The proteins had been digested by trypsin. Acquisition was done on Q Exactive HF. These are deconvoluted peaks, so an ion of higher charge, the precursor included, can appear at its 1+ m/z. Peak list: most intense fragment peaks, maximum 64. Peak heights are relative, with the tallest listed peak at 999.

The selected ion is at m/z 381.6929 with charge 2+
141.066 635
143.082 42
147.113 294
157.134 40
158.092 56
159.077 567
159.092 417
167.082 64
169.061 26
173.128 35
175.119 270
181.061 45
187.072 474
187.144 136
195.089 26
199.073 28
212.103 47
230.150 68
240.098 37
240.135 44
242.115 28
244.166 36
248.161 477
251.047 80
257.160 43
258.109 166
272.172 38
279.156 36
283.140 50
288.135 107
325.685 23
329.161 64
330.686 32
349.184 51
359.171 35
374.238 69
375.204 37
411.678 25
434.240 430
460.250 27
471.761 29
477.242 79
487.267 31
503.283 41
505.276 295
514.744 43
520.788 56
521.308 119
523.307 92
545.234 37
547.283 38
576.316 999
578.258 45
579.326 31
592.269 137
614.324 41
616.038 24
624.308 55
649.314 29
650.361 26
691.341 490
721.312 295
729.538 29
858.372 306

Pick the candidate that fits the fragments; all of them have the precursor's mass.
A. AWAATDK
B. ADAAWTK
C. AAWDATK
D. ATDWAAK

The answer is ADAAWTK, option B.

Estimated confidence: very high
Explained peaks:
y5	576.32
a2	159.08
y6	691.34
y2	248.16
b2	187.07
y3	434.24
immonium W	159.09
y4	505.28
y1	147.11
b3	258.11
int WT	288.14
y2-H2O	230.15
int AAW	329.16
int AA	143.08
b3-H2O	240.10
int AWT	359.17
y4-H2O	487.27
b2-H2O	169.06